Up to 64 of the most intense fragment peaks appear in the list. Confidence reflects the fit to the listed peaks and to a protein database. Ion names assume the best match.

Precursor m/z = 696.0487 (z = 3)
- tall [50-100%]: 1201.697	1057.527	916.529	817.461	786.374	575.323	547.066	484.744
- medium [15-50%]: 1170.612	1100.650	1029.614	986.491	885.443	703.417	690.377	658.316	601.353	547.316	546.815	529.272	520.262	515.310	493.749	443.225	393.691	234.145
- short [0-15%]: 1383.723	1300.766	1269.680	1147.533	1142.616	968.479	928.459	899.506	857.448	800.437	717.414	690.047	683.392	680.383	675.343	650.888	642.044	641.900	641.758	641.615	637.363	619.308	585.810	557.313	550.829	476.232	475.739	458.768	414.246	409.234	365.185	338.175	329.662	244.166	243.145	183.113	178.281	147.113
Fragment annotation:
147.11  y1+ +K
234.15  y2+ +S
365.19  y3+ +M
575.32  y5+ +PL
703.42  y6+ +K
817.46  y7+ +N
409.23  y7++
916.53  y8+ +V
458.77  y8++
1029.61  y9+ +I
515.31  y9++
1100.65  y10+ +A
550.83  y10++
1201.70  y11+ +T
601.35  y11++
1300.77  y12+ +V
650.89  y12++
414.25  b4+
529.27  b5+ +D
658.32  b6+ +E
329.66  b6++
786.37  b7+ +Q
393.69  b7++
885.44  b8+ +V
443.23  b8++
986.49  b9+ +T
493.75  b9++
1057.53  b10+ +A
1170.61  b11+ +I
585.81  b11++
1269.68  b12+ +V
1383.72  b13+ +N
557.31  y5-H2O+
800.44  y7-NH3+
899.51  y8-NH3+
968.48  b9-H2O+
484.74  b9-H2O++
520.26  b10-H2O++
857.45  a8+
1142.62  a11+
690.05  prec-H2O+++
690.38  prec-NH3+++
243.15  internal-NK
Rank 1: RSVADEQVTAIVNKPLMSK (confidence 99%)
PTMs: none | Calculated mass: 2085.1252 Da | Precursor error: -0.5 ppm | Intensity explained: 80% | Bond coverage: 14 of 18 | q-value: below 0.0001 | Protein match: Junctophilin-1 (JPH1, Q9HDC5) | Order not fixed by the main ion series: R1-A4, P15-L16

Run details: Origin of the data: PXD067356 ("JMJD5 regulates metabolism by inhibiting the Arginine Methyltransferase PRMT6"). The study's record names Homo sapiens and Mus musculus. The enzyme used for digestion was trypsin. Acquisition: HCD on Orbitrap Fusion Lumos.